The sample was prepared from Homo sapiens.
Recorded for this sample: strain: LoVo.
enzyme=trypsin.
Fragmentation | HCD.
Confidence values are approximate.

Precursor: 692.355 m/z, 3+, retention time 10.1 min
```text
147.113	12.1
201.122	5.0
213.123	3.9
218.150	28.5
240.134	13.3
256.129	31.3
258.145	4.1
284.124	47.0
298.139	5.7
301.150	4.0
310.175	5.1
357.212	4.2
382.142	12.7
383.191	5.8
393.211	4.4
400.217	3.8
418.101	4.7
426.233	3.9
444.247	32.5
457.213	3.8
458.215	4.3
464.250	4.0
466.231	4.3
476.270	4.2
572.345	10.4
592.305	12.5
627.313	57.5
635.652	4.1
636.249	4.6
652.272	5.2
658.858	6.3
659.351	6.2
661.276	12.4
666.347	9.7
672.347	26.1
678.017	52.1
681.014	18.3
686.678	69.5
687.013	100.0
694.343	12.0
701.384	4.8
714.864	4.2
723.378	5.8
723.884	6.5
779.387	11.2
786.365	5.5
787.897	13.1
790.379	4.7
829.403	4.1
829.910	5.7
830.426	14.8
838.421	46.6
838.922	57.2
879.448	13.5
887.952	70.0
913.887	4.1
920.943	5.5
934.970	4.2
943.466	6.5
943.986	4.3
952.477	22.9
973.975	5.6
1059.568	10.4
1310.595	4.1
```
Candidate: [Carbamyl]-KEVTEEEKTKEEKPEAK (99%)
Chemical formula: C87H147N23O35
Calculated monoisotopic mass: 2074.0430 Da
Bonds covered: 13 of 16
Protein match: Histone deacetylase 1 (HDAC1, Q13547)
Protein positions: 457-473
Neutral mass: 2074.043 Da
Residues the ladder does not order: E7-K8, T9-K10, P14-E15
Peak labels:
- y_1, 147.113
- y_2-NH3, 201.122
- y_2, 218.150
- internal EK-H2O, 240.134
- internal EK, 258.145
- b_2-NH3, 284.124
- internal PEA, 298.139
- b_2, 301.150
- b_3-NH3, 383.191
- b_3, 400.217
- y_4-H2O, 426.233
- y_4, 444.247
- y_5, 572.345
- y_15 3+, 592.305
- y_11 2+, 658.858
- parent-NH3 3+, 686.678
- parent-NH3 3+ iso1, 687.013
- y_6, 701.384
- y_12-NH3 2+, 714.864
- y_12 2+, 723.378
- y_12 2+ iso1, 723.884
- y_13-NH3 2+, 779.387
- y_13 2+, 787.897
- y_14-NH3 2+, 829.910
- y_7, 830.426
- y_14 2+, 838.421
- y_14 2+ iso1, 838.922
- y_15-NH3 2+, 879.448
- y_15 2+, 887.952
- b_15-NH3 2+, 920.943
- y_16-H2O 2+, 943.466
- y_16 2+, 952.477
- y_9, 1059.568